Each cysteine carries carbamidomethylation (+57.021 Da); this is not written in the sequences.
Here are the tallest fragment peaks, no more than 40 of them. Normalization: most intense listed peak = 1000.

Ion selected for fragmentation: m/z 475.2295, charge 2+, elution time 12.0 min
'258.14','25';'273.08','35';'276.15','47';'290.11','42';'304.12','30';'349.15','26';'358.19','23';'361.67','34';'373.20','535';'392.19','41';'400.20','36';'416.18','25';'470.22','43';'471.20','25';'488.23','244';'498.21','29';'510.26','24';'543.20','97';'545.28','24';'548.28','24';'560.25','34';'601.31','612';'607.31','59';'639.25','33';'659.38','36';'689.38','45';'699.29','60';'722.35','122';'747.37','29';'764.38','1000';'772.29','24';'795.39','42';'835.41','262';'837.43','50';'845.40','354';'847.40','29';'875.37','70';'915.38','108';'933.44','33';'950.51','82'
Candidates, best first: {"NAYIDPEK": "99%"}
Modifications: none; Molecular formula: C42H64N10O15; Monoisotopic mass: 948.4553 Da; Cleavages seen: 6 of 7; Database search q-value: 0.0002; Protein: STI1 domain-containing protein (PDIGIT_LOCUS7499, A0A9W4UFL4); Protein's organism: Periconia digitata; Precursor neutral mass: 948.444 Da; Residues the ladder does not order: E7-K8
Labelled peaks:
mz,ion
276.15,y2+
349.15,b3+
373.20,y3+
470.22,y4-H2O+
471.20,y4-NH3+
488.23,y4+
601.31,y5+
764.38,y6+
835.41,y7+

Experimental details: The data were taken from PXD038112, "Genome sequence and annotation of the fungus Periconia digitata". Taxonomy: Periconia digitata. Experimental condition: strain: Y3 (CNCM I-4278); material: mycelium. For digestion, trypsin was used. Spectra were acquired on timsTOF Pro.